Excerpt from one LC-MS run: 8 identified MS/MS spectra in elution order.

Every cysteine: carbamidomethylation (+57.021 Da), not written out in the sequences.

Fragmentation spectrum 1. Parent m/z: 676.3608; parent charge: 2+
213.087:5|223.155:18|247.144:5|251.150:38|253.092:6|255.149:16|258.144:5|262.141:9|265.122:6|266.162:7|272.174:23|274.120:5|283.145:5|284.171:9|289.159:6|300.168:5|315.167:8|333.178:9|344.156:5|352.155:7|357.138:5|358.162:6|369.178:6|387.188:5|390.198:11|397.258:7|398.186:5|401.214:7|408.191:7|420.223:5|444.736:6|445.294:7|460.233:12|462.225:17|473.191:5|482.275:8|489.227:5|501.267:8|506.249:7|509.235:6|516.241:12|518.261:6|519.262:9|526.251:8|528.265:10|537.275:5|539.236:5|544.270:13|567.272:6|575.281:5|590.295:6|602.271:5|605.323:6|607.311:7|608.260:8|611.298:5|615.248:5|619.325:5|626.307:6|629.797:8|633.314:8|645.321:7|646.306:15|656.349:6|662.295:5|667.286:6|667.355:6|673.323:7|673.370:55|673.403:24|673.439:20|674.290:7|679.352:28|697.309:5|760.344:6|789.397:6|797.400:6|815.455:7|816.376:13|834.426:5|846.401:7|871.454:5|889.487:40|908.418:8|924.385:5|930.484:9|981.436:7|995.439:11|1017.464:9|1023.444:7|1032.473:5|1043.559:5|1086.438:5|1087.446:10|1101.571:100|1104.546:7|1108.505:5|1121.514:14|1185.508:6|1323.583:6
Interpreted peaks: [(537.275, "y4"), (679.352, "y6"), (889.487, "y8"), (1101.571, "y10"), (251.150, "b2"), (673.370, "b6"), (223.155, "a2"), (667.355, "p-H2O^2")]
Match: HLPDPIAAQAYR (fairly high, 90%)
Chemical formula: C61H94N18O17
Monoisotopic mass: 1350.7044 Da
Precursor error: +1.9 ppm
Explained intensity: 29%
Backbone bonds with an ion: 4 of 11

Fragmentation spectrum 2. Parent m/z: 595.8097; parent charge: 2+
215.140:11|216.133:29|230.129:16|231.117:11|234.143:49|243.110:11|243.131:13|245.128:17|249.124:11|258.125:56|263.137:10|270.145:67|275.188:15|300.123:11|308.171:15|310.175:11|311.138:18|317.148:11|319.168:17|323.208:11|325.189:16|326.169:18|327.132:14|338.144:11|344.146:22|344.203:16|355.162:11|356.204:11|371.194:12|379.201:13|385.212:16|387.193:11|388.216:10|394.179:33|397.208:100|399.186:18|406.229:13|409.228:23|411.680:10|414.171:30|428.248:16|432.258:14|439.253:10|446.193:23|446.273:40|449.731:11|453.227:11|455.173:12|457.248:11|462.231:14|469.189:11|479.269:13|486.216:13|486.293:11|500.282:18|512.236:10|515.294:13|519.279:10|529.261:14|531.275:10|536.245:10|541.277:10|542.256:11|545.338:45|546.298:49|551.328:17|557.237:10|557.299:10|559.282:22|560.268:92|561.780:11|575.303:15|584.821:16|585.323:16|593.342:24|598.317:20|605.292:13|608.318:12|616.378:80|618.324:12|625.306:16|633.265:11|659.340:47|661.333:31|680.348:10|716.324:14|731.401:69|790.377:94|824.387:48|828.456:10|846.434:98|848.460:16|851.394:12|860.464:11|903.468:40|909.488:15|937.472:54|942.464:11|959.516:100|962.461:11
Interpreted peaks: [(234.143, "y2"), (397.208, "y3"), (560.268, "y4"), (659.340, "y5"), (790.377, "y6"), (903.468, "y7"), (216.133, "y2-H2O"), (379.201, "y3-H2O"), (542.256, "y4-H2O"), (270.145, "b3-H2O"), (394.179, "int(MVY)"), (557.237, "int(MVYY)")]
Match: SSLLMVYYSK (high, 99%)
Chemical formula: C55H87N11O16S
Monoisotopic mass: 1189.6053 Da
Precursor error: -0.4 ppm
Explained intensity: 25%
Backbone bonds with an ion: 6 of 9

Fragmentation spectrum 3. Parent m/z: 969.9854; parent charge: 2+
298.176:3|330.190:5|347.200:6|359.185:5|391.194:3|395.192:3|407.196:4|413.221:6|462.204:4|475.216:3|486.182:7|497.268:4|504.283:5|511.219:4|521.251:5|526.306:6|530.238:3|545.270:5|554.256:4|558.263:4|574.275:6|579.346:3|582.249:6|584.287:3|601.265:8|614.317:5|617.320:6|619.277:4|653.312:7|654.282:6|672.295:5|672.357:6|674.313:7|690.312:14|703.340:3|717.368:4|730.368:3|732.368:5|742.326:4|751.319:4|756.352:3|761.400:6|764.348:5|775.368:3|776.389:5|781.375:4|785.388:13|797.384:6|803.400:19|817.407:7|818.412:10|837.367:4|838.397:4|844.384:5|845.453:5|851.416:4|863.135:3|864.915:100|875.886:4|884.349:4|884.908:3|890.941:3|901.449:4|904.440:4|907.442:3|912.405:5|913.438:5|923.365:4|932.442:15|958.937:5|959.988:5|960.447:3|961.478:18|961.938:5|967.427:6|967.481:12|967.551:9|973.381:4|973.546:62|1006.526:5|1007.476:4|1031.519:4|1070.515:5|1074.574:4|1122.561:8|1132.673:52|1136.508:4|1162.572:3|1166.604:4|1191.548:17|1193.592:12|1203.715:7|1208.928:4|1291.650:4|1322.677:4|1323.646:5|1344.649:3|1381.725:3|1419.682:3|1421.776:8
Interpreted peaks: [(817.407, "y7"), (932.442, "y8"), (1031.519, "y9"), (1291.650, "y11"), (864.915, "y15^2"), (913.438, "y16^2"), (761.400, "b7"), (1122.561, "b10"), (1193.592, "b11"), (1419.682, "b13"), (904.440, "y16-H2O^2"), (330.190, "b3-H2O"), (961.478, "p-NH3^2")]
Match: LPHGDQLFVDAPEMIEK (high, 99%)
Chemical formula: C87H135N21O27S
Monoisotopic mass: 1937.9557 Da
Precursor error: +0.3 ppm
Explained intensity: 25%
Backbone bonds with an ion: 9 of 16

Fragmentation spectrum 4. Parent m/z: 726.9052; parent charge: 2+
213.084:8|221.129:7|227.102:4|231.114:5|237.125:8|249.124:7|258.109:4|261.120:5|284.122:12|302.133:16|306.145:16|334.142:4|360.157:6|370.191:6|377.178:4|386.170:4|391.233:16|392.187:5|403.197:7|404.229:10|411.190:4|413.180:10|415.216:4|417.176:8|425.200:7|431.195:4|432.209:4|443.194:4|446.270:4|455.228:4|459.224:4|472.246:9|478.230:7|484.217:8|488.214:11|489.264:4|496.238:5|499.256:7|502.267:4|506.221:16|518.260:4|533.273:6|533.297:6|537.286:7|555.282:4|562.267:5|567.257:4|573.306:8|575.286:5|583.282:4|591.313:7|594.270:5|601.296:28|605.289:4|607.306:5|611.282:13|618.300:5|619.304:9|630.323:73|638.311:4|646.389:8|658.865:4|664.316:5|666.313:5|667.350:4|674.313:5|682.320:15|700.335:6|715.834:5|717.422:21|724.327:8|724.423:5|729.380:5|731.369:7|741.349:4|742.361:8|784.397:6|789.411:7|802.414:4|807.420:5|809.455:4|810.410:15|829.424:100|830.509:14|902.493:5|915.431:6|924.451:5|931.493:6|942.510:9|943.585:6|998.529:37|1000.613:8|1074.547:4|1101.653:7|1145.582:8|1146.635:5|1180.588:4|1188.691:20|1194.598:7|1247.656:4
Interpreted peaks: [(446.270, "y4"), (533.297, "y5"), (646.389, "y6"), (717.422, "y7"), (830.509, "y8"), (943.585, "y9"), (1000.613, "y10"), (1101.653, "y11"), (1188.691, "y12"), (807.420, "b8"), (334.142, "b3-H2O"), (605.289, "b6-H2O"), (789.411, "b8-H2O"), (902.493, "b9-H2O"), (237.125, "a2")]
Match: TYSTGLLALSLASR (fairly high, 90%)
Chemical formula: C64H109N17O21
Monoisotopic mass: 1451.7984 Da
Precursor error: -1.8 ppm
Explained intensity: 14%
Backbone bonds with an ion: 9 of 13

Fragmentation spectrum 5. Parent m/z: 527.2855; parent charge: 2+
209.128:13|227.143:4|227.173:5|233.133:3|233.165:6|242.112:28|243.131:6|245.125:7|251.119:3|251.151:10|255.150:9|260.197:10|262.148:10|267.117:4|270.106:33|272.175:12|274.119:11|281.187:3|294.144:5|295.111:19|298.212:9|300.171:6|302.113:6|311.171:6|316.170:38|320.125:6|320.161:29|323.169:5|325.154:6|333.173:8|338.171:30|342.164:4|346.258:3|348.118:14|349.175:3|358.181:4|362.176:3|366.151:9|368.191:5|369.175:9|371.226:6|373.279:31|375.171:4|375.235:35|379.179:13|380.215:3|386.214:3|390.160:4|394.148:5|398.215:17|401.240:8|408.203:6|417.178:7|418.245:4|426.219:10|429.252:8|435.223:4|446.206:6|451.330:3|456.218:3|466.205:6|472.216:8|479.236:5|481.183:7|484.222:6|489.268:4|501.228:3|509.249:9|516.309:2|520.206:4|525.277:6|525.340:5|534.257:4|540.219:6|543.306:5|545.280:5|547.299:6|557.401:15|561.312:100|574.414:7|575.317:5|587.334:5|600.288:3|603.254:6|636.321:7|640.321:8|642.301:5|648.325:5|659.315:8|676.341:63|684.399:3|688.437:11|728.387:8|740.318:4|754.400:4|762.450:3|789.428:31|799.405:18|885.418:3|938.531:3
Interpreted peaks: [(260.197, "y2"), (373.279, "y3"), (557.401, "y5"), (688.437, "y6"), (938.531, "y8"), (348.118, "b3-H2O")]
Match: DSYMALLLK (fairly high, 90%)
Chemical formula: C48H80N10O14S
Monoisotopic mass: 1052.5576 Da
Precursor error: -1.1 ppm
Explained intensity: 9%
Backbone bonds with an ion: 5 of 8

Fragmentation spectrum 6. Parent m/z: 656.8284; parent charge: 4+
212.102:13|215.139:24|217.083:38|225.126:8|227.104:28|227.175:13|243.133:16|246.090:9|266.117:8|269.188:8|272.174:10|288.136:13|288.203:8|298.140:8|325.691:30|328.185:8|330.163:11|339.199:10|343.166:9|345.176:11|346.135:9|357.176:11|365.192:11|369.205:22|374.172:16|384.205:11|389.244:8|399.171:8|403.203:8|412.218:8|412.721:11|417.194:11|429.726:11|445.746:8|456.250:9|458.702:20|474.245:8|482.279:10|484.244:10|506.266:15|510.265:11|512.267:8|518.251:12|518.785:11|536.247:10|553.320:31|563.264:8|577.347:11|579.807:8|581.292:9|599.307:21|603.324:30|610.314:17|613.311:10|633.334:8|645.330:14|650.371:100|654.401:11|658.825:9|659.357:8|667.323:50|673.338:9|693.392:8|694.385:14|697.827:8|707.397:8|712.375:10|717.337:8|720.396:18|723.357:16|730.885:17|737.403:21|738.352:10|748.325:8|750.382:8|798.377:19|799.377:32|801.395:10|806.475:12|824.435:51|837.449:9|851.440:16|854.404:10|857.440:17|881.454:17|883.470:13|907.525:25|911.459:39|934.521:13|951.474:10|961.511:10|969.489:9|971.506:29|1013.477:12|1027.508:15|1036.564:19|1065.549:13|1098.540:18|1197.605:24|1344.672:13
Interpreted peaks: [(288.203, "y2"), (482.279, "y4"), (553.320, "y5"), (650.371, "y6"), (325.691, "y6^2"), (737.403, "y7"), (369.205, "y7^2"), (824.435, "y8"), (412.721, "y8^2"), (971.506, "y9"), (1197.605, "y11"), (599.307, "y11^2"), (1344.672, "y12"), (603.324, "y16^3"), (217.083, "b2"), (330.163, "b3"), (633.334, "y6-NH3"), (799.377, "b7-H2O"), (1027.508, "b18-H2O^2"), (357.176, "int(LEN)"), (365.192, "int(VQH)"), (374.172, "int(FPE)"), (384.205, "int(HVF)")]
Match: SELENMLVQHVFPEFSSPAGHLR (high, 99%)
Chemical formula: C117H178N32O35S
Monoisotopic mass: 2623.2853 Da
Precursor error: -0.3 ppm
Explained intensity: 36%
Backbone bonds with an ion: 12 of 22

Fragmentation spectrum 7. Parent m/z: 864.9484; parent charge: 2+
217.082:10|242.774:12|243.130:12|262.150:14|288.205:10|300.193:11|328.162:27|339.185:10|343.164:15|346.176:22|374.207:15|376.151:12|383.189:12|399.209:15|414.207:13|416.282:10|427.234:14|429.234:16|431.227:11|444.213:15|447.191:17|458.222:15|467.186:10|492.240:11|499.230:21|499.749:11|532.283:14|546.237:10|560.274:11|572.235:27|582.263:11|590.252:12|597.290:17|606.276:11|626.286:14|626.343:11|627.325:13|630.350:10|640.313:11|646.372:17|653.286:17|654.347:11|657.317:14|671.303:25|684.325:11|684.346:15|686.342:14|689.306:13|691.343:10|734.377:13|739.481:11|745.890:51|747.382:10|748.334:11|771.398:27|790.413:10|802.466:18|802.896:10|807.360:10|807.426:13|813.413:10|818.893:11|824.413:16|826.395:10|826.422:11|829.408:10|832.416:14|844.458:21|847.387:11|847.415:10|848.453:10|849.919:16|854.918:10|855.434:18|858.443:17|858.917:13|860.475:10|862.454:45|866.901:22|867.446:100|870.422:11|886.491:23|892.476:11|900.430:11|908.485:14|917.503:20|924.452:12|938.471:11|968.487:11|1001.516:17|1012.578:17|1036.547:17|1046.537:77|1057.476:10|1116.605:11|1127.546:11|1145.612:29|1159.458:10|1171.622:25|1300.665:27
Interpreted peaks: [(262.150, "y2"), (399.209, "y3"), (626.343, "y5"), (886.491, "y7"), (1001.516, "y8"), (1171.622, "y10"), (1300.665, "y11"), (300.193, "b3"), (429.234, "b4"), (734.377, "b13^2"), (597.290, "b6-H2O")]
Match: SVLEEGIDLFNLHSR (fairly high, 90%)
Chemical formula: C76H121N21O25
Monoisotopic mass: 1727.8842 Da
Precursor error: -1.2 ppm
Explained intensity: 12%
Backbone bonds with an ion: 8 of 14

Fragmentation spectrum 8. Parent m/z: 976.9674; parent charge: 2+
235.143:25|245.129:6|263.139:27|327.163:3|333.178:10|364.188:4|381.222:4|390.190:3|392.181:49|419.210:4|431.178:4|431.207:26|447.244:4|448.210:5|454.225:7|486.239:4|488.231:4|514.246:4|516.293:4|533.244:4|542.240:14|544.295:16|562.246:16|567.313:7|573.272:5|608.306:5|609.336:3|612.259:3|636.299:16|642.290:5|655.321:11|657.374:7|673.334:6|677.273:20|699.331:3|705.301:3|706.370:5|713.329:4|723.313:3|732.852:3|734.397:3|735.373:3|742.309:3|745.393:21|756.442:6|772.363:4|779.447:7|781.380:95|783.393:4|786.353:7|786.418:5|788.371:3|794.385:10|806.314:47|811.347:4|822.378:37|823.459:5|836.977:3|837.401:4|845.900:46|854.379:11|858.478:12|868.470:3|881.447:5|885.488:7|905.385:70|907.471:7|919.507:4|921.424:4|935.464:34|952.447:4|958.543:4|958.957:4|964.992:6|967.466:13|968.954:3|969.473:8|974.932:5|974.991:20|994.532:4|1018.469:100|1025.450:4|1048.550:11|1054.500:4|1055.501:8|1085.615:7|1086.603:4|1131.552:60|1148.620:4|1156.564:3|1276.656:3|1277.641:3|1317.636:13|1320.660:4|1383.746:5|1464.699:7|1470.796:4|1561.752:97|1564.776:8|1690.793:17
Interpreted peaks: [(333.178, "y3"), (562.246, "y5"), (677.273, "y6"), (806.314, "y7"), (905.385, "y8"), (1018.469, "y9"), (1131.552, "y10"), (1317.636, "y11"), (1464.699, "y12"), (732.852, "y12^2"), (1561.752, "y13"), (781.380, "y13^2"), (1690.793, "y14"), (845.900, "y14^2"), (263.139, "b2"), (392.181, "b3"), (636.299, "b5"), (822.378, "b6"), (935.464, "b7"), (1048.550, "b8"), (1276.656, "b10"), (431.178, "y4-NH3"), (245.129, "b2-H2O"), (235.143, "a2"), (364.188, "a3"), (608.306, "a5"), (794.385, "a6"), (907.471, "a7"), (431.207, "int(PFW)"), (544.295, "int(PFWI)"), (657.374, "int(PFWII)"), (756.442, "int(PFWIIV)")]
Match: YVEPFWIIVEDNDGEK (high, 99%)
Chemical formula: C91H129N19O29
Monoisotopic mass: 1951.9204 Da
Precursor error: -0.1 ppm
Explained intensity: 71%
Backbone bonds with an ion: 11 of 15

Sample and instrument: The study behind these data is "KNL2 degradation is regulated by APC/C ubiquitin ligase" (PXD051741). The sample was obtained from Arabidopsis thaliana. The digestion used trypsin. Acquisition was done on maXis.